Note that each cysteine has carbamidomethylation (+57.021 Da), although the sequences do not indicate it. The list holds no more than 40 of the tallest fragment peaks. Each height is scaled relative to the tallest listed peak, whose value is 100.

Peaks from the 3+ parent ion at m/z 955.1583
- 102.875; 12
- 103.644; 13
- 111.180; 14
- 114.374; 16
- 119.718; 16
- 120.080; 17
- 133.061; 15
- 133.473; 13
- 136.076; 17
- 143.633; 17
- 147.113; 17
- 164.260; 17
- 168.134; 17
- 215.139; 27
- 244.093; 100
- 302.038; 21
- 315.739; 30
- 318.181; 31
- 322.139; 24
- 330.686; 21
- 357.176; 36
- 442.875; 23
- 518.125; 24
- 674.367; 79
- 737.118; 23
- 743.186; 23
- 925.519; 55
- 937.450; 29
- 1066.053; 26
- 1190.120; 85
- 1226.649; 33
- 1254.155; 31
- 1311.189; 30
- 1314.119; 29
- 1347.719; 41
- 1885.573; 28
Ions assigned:
925.519 → y8
1226.649 → y11 +TEA
1066.053 → y19++
1190.120 → y21++ +TF
1254.155 → y22++ +Q
244.093 → b2 +DQ
357.176 → b3 +L
120.080 → F immonium
Possible sequences: {"DQLQTFSEEHPVLLTEAPLNPSKNR": "very likely, 90%"}
Modifications: none; Elemental formula: C125H199N35O42; Calculated mass: 2862.4512 Da; Mass error: +0.7 ppm; Bonds covered: 6 of 24; Neutral mass: 2862.453 Da

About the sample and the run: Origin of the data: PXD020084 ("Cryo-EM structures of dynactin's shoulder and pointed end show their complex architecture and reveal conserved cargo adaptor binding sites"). Organism of origin: Homo sapiens. Purified dynactin crosslinked with BS3, acetone precipitated, reduced, alkylated, Lys-C/trypsin digested; crosslinks enriched by SCX or peptide SEC fractionation; nanoLC on 50 cm EASY-Spray column, Orbitrap Fusion Lumos data-dependent acquisition. Sample conditions: run type: fraction series; material: purified dynactin complex from brain; treatment: BS3 crosslinking; dose: 1.5 mM BS3; time: 2 hours crosslinking at 4 °C; extract: peptide size exclusion crosslink enrichment; fraction: SEC fraction 10. Cleavage enzyme: trypsin. Instrument: Orbitrap Fusion Lumos.